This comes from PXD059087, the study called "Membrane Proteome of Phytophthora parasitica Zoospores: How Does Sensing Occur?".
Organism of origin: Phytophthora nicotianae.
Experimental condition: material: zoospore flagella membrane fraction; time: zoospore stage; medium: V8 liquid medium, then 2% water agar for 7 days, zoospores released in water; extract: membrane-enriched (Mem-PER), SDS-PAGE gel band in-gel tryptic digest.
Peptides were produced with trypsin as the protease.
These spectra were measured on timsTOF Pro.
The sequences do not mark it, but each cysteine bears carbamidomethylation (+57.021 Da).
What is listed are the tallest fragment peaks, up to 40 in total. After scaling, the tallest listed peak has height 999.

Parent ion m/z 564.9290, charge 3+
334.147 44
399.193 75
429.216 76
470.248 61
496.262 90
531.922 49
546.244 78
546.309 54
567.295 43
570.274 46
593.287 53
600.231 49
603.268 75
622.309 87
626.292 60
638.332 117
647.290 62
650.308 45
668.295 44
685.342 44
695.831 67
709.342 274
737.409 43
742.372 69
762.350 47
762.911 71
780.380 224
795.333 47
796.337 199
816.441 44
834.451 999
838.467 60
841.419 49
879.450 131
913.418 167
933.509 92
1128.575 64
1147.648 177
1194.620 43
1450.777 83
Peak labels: 622.309 y5; 709.342 y6 +S; 780.380 y7 +A; 879.450 y8 +V; 913.418 b8; 567.295 y11-NH3^2; 796.337 b7-H2O
ID: EHEM[+15.9949]GITVASCLMAK
P(correct): 90%
Modified residues: oxidation on M4
Share of listed intensity explained: 27%
Precursor neutral mass: 1691.765 Da
Stretches of unproven order: E1-T7, C11-K15